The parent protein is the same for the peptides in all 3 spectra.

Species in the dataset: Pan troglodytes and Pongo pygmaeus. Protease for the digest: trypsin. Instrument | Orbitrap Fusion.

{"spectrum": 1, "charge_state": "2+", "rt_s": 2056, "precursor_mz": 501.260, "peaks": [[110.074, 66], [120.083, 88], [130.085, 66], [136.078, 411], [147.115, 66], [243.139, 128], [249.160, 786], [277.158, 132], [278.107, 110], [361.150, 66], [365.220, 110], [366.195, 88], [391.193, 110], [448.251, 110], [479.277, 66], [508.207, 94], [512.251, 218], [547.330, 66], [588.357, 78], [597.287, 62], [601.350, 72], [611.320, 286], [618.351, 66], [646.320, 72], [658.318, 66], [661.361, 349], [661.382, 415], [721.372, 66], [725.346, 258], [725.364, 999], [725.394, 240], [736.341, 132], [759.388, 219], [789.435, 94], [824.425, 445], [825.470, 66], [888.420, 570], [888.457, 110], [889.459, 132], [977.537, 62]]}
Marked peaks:
immonium F 120.083
y1-NH3 130.085
immonium Y 136.078
y1 147.115
a2 249.160
b2 277.158
y3 365.220
b3 391.193
y4-CH4SO 448.251
y4 512.251
y5 611.320
y6-CH4SO 661.361
y6 725.364
y7-CH4SO 824.425
y7 888.420
First choice: LYNVM[Oxidation]FAK, 0.99

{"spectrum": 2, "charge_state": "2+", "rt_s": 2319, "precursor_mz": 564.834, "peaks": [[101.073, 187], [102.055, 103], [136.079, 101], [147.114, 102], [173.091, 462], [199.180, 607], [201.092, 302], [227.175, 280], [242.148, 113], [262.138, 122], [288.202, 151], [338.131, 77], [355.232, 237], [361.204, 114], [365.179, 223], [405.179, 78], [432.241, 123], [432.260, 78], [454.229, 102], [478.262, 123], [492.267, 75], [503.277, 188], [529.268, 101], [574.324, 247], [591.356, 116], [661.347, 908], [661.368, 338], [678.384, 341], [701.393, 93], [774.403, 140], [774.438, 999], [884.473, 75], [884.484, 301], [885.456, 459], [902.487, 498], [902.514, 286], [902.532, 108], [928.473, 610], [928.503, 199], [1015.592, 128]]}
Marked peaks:
y1 147.114
a2 199.180
b2 227.175
internal LQ 242.148
y2 262.138
b3 355.232
y3 361.204
y4 432.241
y5 503.277
y6 574.324
y7 661.347
y8 774.438
y9-H2O 884.484
y9-NH3 885.456
y9 902.487
y10 1015.592
First choice: LLQLSAAAVDK, 0.99

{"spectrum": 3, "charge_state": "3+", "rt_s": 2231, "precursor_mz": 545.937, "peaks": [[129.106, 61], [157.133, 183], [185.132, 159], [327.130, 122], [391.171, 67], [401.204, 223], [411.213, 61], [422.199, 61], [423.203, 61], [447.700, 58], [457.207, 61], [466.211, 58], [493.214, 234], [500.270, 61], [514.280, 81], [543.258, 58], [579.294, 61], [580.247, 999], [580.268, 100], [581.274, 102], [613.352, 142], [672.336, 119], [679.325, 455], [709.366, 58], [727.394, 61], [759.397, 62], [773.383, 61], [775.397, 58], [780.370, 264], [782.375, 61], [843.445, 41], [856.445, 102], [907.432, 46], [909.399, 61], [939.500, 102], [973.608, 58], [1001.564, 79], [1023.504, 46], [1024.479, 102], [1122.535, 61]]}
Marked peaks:
a2 157.133
b4 401.204
y4 493.214
b5 514.280
y5 580.247
b6 613.352
y6 679.325
b7 727.394
y7 780.370
b8 856.445
y8 909.399
y10 1122.535
First choice: IASELVNETVSAC[Carbamidomethyl]SR, 0.99

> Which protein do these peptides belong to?
AKAP3 isoform 1 (AKAP3, A0A6D2XEQ1, Pan troglodytes).

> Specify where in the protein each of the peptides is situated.
IASELVNETVSACSR (174-188), LYNVMFAK (381-388), LLQLSAAAVDK (808-818).

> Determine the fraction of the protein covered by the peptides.
34 of the 858 residues, or 4%.